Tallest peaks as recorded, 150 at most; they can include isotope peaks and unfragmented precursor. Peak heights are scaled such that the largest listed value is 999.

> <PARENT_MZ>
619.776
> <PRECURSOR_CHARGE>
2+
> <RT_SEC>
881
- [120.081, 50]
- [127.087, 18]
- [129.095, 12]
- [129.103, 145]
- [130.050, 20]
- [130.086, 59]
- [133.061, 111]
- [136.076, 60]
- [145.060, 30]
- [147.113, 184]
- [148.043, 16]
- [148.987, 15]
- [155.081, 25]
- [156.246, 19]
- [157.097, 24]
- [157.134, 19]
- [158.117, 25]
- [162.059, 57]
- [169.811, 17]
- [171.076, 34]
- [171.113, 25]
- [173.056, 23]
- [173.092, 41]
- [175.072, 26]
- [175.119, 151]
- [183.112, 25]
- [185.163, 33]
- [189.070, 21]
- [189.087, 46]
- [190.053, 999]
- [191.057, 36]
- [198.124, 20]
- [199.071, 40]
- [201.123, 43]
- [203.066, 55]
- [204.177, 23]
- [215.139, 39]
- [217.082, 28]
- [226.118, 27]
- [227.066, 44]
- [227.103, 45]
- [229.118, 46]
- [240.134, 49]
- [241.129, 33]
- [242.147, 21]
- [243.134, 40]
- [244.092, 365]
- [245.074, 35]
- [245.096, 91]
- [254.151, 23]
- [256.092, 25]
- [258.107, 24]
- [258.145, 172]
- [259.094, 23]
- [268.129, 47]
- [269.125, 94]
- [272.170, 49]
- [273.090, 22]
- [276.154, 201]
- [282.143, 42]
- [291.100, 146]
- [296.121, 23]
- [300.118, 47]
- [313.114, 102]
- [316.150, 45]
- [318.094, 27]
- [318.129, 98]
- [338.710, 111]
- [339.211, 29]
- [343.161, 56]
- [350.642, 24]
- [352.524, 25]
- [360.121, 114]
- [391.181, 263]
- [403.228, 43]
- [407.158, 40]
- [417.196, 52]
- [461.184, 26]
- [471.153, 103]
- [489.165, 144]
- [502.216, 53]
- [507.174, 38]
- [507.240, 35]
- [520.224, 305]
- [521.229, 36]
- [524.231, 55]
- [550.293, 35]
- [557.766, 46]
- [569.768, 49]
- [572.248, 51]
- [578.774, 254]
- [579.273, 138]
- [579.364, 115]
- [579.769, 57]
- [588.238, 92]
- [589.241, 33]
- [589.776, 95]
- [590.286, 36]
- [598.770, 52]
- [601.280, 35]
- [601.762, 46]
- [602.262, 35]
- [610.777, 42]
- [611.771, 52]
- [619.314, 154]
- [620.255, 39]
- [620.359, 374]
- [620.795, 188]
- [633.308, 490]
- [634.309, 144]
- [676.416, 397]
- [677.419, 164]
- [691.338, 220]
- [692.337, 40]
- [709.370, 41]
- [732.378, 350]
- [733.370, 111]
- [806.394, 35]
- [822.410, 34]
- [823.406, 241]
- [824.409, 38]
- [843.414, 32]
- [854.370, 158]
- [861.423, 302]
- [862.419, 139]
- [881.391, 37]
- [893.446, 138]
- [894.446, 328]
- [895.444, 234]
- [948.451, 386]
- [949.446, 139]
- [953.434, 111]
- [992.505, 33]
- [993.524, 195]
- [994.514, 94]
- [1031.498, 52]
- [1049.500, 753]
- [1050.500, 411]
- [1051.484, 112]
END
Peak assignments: 147.113 is y1 | 276.154 is y2 | 391.181 is y3 | 520.224 is y4 | 633.308 is y5 | 732.378 is y6 | 861.423 is y7 | 948.451 is y8 | 1049.500 is y9 | 190.053 is b1 | 291.100 is b2 | 507.174 is b4 | 129.103 is y1-H2O | 130.086 is y1-NH3 | 258.145 is y2-H2O | 502.216 is y4-H2O | 843.414 is y7-H2O | 227.103 is b2-CH4SO | 273.090 is b2-H2O | 360.121 is b3-H2O | 489.165 is b4-H2O | 588.238 is b5-H2O | 162.059 is a1 | 171.076 is int. TS-H2O | 189.087 is int. TS | 199.071 is int. SE-H2O | 201.123 is int. EV-CO | 215.139 is int. IE-CO | 217.082 is int. SE | 227.066 is int. ED-H2O | 229.118 is int. EV | 243.134 is int. IE | 245.074 is int. ED | 300.118 is int. TSE-H2O | 316.150 is int. SEV | 318.129 is int. TSE | 417.196 is int. TSEV | 191.057 is b1 M+1 | 521.229 is y4 M+1 | 589.241 is b5-H2O M+1 | 634.309 is y5 M+1 | 862.419 is y7 M+1 | 1050.500 is y9 M+1
Likeliest peptide: [+42.0106]-M[+15.9949]TSEVIEDEK
Confidence: 0.99
Modified residues: acetylation on the N-terminus and oxidation on M1
Elemental formula: C50H83N11O23S
Calculated mass: 1237.5384 Da
Explained intensity: 48%
Organism: Homo sapiens
Measured neutral mass: 1237.537 Da

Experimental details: The sample was sourced from Homo sapiens. Experimental condition: run type: fraction series; strain: HEK293; material: cells; fraction: 03. enzyme=trypsin. Frag. method: HCD.